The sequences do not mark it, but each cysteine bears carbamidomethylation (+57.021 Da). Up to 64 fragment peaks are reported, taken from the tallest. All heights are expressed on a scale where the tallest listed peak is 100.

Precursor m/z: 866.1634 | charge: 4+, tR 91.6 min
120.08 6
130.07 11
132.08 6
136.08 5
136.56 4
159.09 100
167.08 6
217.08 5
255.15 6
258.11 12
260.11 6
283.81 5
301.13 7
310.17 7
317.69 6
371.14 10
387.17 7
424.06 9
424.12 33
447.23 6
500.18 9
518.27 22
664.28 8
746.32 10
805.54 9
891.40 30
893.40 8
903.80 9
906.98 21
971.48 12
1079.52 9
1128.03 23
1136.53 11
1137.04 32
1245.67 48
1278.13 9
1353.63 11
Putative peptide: QMQEFVQWLNSEEAMN[+0.9840]LHPVEFAALAHYK
Reliability: 85%
Modified residues: deamidation on N16 | Formula: C157H229N39O46S2 | Mass error: +0.7 ppm | Intensity explained: 68% | Bonds covered: 11 of 28 | Protein match: Protein adenylyltransferase FICD (FICD, Q9BVA6) | Organism: Homo sapiens | Precursor neutral mass: 3460.624 Da | Order taken from the database: Q1-M2, Q3-F5, V6-Q7, W8-L9, S11-E12, A14-H18, P19-L25, Y28-K29
Peak annotations:
159.09 → imm W
1245.67 → y11
891.40 → b7
1128.03 → y20-NH3++
518.27 → y4
906.98 → y16++
971.48 → y17++
258.11 → int QE
1136.53 → y20++
746.32 → b6-NH3
371.14 → b3-NH3
500.18 → b4-NH3
1079.52 → y19++
664.28 → b5
310.17 → y2
301.13 → int HY
260.11 → b2
120.08 → imm F
447.23 → y3
217.08 → int SE
136.08 → imm Y

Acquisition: Material from Homo sapiens was analysed. Sample conditions: method: LC-MS/MS Q Exactive. Proteins were digested with trypsin. Ion dissociation was performed by HCD.